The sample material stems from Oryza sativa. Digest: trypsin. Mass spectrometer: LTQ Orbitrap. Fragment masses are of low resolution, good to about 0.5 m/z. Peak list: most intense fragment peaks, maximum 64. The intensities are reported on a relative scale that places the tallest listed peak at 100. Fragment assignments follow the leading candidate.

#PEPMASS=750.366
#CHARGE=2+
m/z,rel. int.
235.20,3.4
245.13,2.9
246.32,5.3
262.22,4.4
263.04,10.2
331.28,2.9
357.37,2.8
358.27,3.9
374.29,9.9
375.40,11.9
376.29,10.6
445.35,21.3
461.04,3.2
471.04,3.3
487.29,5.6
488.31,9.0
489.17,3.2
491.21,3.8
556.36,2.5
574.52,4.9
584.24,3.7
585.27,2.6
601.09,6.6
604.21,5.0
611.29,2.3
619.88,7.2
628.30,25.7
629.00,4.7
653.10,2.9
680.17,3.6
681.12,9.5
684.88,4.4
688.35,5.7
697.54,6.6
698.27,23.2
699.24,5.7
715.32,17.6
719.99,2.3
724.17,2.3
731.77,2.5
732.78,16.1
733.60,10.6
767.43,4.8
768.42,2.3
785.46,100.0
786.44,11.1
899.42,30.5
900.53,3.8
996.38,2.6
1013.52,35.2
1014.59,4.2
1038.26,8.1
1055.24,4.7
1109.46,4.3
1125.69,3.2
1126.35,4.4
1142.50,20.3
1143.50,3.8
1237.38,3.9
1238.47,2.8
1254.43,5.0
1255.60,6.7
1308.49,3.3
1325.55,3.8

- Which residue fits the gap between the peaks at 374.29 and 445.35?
  The spacing of 71.06 matches alanine (A), whose residue mass is 71.04.

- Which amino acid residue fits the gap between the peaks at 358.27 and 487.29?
  The gap amounts to 129.02; the matching residue is glutamate (E) at residue mass 129.04.

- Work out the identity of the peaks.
  y3 374.29
y4 445.35
y6 688.35
y7 785.46
y8 899.42
y9 1013.52
y10 1142.50
y11 1255.60
y11++ 628.30
y12++ 684.88
b2 245.13
b3 358.27
b4 487.29
b6 715.32
b12 1325.55
y5-H2O 556.36
y7-H2O 767.43
y9-NH3 996.38
b5-NH3 584.24
b6-NH3 698.27
b10-NH3 1109.46
b6-NH3 isotope 699.24
y7 isotope 786.44
y8 isotope 900.53
y9 isotope 1014.59
y10 isotope 1143.50

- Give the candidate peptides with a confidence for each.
  MLLENNPNEAQAR
Confidence in the match: 99%

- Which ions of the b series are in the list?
  b2, b3, b4, b6 and b12.

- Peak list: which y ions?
  y3, y4, y6, y7, y8, y9, y10, y11 and y12.

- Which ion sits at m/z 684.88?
  The annotation at m/z 684.88 is y12++, which stands for the last 12 residues (LLENNPNEAQAR), charge 2+.

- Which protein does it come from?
  Coatomer subunit alpha-1 (Os03g0711400, Q9AUR8), residues 1122 to 1134; number of other genes with the same peptide: 1.